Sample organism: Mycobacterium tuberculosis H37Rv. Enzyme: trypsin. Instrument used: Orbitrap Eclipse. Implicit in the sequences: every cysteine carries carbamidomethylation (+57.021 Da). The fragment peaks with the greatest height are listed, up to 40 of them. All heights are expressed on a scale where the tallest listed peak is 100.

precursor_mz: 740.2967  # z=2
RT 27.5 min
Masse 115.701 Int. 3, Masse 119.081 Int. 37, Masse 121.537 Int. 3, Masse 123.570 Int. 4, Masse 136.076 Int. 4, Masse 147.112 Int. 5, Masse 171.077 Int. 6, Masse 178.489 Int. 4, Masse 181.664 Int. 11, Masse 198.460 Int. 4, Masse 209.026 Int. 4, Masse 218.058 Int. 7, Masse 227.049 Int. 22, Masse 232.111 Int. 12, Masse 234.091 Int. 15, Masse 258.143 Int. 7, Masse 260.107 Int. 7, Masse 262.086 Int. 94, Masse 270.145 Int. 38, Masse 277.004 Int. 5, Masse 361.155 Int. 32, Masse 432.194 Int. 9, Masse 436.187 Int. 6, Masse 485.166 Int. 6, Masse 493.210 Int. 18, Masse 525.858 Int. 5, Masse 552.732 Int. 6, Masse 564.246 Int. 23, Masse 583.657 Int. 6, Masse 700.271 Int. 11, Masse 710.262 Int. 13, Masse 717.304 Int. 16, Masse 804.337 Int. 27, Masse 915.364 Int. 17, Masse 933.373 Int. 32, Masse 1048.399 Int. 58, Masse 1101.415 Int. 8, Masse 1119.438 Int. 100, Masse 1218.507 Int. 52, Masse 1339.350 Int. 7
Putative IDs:
- TCVADESH(ox)AGCEK	highly likely
PTMs: oxidation on H8 | Molecular formula: C56H90N18O25S2 | Precursor mass error: +1.5 ppm | Intensity explained: 75% | Bonds covered: 10 of 12 | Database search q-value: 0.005 | Protein match: Albumin (ALB, P02769) | Organism: Bos taurus | Observed mass: 1478.579 Da | Order not shown by the fragments: T1-C2, C11-E12
Peak annotations: y1 (147.112); y3 (436.187); y4 (493.210); y5 (564.246); y6 (717.304); y7 (804.337); y8 (933.373); y9 (1048.399); y10 (1119.438); y11 (1218.507); b2 (262.086); b3 (361.155); b4 (432.194); y2-H2O (258.143); y6-NH3 (700.271); y8-H2O (915.364); y10-H2O (1101.415); a2 (234.091); int GC (218.058); int CV-CO (232.111); int CV (260.107); int DESH(ox) (485.166)